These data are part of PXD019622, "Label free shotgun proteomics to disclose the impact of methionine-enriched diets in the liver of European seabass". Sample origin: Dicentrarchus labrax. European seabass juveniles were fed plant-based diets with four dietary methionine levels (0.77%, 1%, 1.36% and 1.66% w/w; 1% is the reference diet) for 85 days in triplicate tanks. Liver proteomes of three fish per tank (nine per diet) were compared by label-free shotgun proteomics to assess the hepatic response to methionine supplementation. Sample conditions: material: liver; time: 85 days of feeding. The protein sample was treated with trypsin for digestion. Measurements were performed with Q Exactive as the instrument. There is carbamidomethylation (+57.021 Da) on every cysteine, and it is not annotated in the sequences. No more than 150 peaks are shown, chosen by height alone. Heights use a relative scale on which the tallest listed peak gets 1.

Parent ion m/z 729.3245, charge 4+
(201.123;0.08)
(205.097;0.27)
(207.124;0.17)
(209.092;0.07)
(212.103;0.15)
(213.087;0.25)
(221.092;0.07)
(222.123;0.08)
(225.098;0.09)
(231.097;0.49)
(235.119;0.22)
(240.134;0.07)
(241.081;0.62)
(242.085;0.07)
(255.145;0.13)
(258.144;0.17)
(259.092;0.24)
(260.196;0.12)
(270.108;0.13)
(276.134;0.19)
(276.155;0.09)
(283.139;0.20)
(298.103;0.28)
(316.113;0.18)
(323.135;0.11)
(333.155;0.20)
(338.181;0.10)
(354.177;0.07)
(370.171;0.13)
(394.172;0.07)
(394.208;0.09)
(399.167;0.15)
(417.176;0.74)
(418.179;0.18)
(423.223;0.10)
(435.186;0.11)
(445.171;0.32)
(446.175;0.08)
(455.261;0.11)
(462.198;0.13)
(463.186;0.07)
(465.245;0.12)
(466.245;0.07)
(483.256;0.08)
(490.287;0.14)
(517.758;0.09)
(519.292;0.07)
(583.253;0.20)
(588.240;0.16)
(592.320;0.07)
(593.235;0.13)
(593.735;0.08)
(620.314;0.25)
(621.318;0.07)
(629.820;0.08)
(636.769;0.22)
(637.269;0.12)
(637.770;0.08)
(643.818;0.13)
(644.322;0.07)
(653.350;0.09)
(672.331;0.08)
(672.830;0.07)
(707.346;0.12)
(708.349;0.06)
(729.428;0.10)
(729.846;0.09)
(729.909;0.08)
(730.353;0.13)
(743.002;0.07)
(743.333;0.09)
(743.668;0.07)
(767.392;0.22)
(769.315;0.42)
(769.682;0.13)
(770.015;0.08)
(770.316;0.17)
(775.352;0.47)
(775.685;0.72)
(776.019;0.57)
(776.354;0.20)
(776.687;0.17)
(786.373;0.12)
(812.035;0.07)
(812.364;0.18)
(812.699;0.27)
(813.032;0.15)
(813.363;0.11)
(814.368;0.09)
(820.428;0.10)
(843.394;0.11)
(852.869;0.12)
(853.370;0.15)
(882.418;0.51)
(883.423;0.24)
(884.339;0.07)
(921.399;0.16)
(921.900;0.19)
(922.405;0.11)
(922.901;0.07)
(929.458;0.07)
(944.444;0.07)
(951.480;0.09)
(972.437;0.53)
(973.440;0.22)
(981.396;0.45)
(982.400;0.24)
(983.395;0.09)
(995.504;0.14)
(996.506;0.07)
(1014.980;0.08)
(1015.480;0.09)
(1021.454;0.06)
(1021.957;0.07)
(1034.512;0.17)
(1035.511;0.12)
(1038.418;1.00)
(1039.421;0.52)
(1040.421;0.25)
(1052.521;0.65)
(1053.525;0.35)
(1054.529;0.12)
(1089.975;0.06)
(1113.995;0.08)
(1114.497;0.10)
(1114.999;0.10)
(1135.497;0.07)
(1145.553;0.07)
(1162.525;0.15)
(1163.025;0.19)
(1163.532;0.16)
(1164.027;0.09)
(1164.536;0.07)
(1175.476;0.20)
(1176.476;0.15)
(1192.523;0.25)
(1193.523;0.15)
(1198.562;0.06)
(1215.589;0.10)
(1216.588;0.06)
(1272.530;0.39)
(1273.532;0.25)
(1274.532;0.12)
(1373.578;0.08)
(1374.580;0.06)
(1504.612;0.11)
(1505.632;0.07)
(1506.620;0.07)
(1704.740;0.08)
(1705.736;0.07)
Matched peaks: int. SL = 201.123 | int. GF = 205.097 | int. PH-CO = 207.124 | int. PGG = 212.103 | int. PD = 213.087 | int. HS = 225.098 | a_2 = 231.097 | int. PH = 235.119 | b_2-H2O = 241.081 | b_2-H2O iso1 = 242.085 | y_2-H2O = 258.144 | b_2 = 259.092 | int. GPD = 270.108 | int. FQ = 276.134 | y_2 = 276.155 | int. QPG = 283.139 | b_3-H2O = 298.103 | b_3 = 316.113 | int. GFQ = 333.155 | int. SLH = 338.181 | int. PGGAS = 370.171 | y_3 = 423.223 | a_4 = 435.186 | b_4-H2O = 445.171 | b_4-H2O iso1 = 446.175 | int. EGFQ = 462.198 | b_4 = 463.186 | int. PGGASL = 483.256 | y_4 = 583.253 | y_10++ = 588.240 | y_11++ = 636.769 | y_11++ iso1 = 637.269 | y_11++ iso2 = 637.770 | y_21+++ = 743.002 | y_21+++ iso1 = 743.333 | y_21+++ iso2 = 743.668 | y_6 = 769.315 | y_6 iso1 = 770.316 | y_22+++ = 775.352 | y_22+++ iso1 = 775.685 | y_22+++ iso2 = 776.019 | y_22+++ iso3 = 776.354 | y_15++ = 852.869 | y_15++ iso1 = 853.370 | y_7 = 884.339 | y_16++ = 921.399 | y_16++ iso1 = 921.900 | y_16++ iso2 = 922.405 | y_16++ iso3 = 922.901 | y_8 = 981.396 | y_8 iso1 = 982.400 | y_8 iso2 = 983.395 | y_18++ = 1021.454 | y_18++ iso1 = 1021.957 | y_9 = 1038.418 | y_9 iso1 = 1039.421 | y_9 iso2 = 1040.421 | y_21++ = 1113.995 | y_21++ iso1 = 1114.497 | y_21++ iso2 = 1114.999 | y_22++ = 1162.525 | y_22++ iso1 = 1163.025 | y_22++ iso2 = 1163.532 | y_22++ iso3 = 1164.027 | y_10 = 1175.476 | y_10 iso1 = 1176.476 | y_11 = 1272.530 | y_11 iso1 = 1273.532 | y_11 iso2 = 1274.532 | y_12 = 1373.578 | y_12 iso1 = 1374.580 | y_13 = 1504.612 | y_15 = 1704.740 | y_15 iso1 = 1705.736
Sequences that fit: {"EEGFQPGGASLHSIMTPHGPDGECFEK": "99%"}
PTMs: only the fixed ones | Precursor error: -0.3 ppm | Protein: Homogentisate 1,2-dioxygenase (hgd, A0A8C4HIJ2) | Protein positions: 366-392 | Taxon: Dicentrarchus labrax | Precursor neutral mass: 2913.269 Da